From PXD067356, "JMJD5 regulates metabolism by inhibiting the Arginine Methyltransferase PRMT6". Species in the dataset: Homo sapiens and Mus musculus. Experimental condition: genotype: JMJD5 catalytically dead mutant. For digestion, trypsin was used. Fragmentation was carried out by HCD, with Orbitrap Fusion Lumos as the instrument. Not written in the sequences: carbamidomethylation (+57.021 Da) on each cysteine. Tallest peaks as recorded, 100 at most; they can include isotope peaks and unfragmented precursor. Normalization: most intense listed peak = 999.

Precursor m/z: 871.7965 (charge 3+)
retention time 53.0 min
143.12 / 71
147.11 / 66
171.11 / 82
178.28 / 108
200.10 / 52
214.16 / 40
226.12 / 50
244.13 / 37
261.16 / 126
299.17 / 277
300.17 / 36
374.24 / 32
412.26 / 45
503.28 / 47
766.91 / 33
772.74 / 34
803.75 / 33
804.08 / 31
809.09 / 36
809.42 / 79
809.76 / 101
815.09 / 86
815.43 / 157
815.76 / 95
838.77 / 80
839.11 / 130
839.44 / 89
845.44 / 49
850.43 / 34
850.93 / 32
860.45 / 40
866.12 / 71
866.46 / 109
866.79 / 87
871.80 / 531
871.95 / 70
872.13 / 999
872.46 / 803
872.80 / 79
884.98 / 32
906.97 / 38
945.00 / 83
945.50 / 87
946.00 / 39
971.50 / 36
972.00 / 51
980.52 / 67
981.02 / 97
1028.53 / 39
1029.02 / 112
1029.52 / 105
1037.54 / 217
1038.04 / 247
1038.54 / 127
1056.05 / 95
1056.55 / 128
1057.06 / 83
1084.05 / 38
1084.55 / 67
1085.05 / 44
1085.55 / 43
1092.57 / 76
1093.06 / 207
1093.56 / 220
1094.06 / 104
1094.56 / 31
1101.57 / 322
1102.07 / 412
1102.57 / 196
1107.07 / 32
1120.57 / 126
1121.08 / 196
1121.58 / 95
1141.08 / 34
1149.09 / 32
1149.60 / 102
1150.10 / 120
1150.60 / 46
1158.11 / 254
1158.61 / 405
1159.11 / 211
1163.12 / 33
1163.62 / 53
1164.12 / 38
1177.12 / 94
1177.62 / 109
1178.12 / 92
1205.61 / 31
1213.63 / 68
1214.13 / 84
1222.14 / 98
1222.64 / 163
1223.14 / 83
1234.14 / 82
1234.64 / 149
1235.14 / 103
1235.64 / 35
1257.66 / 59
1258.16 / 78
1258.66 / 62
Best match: VAQIQNAGLGEFRIRDLNDEINK
Certainty: near certain
Other contenders: n/a
PTMs: none
Elemental formula: C112H185N35O37
Precursor error: +0.2 ppm
Order not fixed by the main ion series: G8-E11, F12-D16, L17-D19
Ions assigned: {"872.13": "p 3+ 13C", "872.46": "p 3+ 13C2", "871.80": "p 3+", "1102.07": "y19 2+ 13C", "1158.61": "y20 2+ 13C", "1101.57": "y19 2+", "299.17": "b3", "1158.11": "y20 2+", "1038.04": "y18 2+ 13C", "1093.56": "y19-NH3 2+ 13C", "1037.54": "y18 2+", "1159.11": "y20 2+ 13C2", "1093.06": "y19-NH3 2+", "1121.08": "b20 2+ 13C", "1102.57": "y19 2+ 13C2", "1222.64": "y21 2+ 13C", "815.43": "y21 3+ 13C", "1234.64": "b22 2+ 13C", "839.11": "y22 3+ 13C", "1056.55": "b19 2+ 13C", "1038.54": "y18 2+ 13C2", "1120.57": "b20 2+", "261.16": "y2", "1150.10": "y20-NH3 2+ 13C", "1029.02": "y18-NH3 2+", "1177.62": "b21 2+ 13C", "866.46": "p-NH3 3+ 13C", "1029.52": "y18-NH3 2+ 13C", "1094.06": "y19-NH3 2+ 13C2", "1235.14": "b22 2+ 13C2", "1149.60": "y20-NH3 2+", "1222.14": "y21 2+", "981.02": "y17 2+ 13C", "1056.05": "b19 2+", "815.76": "y21 3+ 13C2", "1121.58": "b20 2+ 13C2", "1177.12": "b21 2+", "1178.12": "b21 2+ 13C2", "839.44": "y22 3+ 13C2", "866.79": "p-NH3 3+ 13C2", "945.50": "y16 2+ 13C", "815.09": "y21 3+", "1214.13": "y21-NH3 2+ 13C", "1223.14": "y21 2+ 13C2", "945.00": "y16 2+", "1057.06": "b19 2+ 13C2", "171.11": "b2", "1234.14": "b22 2+", "838.77": "y22 3+", "872.80": "p 3+ 13C3", "1258.16": "y22 2+ 13C", "1092.57": "y19-H2O 2+", "866.12": "p-NH3 3+", "143.12": "a2", "1213.63": "y21-NH3 2+", "980.52": "y17 2+", "147.11": "y1", "1258.66": "y22 2+ 13C2", "1257.66": "y22 2+", "200.10": "internal-AQ", "972.00": "y17-NH3 2+", "845.44": "y7", "503.28": "y4", "1150.60": "y20-NH3 2+ 13C2", "412.26": "b4", "1028.53": "y18-H2O 2+", "946.00": "y16 2+ 13C2", "244.13": "y2-NH3", "300.17": "b3 13C", "1235.64": "b22 2+ 13C3", "766.91": "y12 2+", "1149.09": "y20-H2O 2+", "374.24": "y3", "884.98": "b16 2+", "1094.56": "y19-NH3 2+ 13C3"}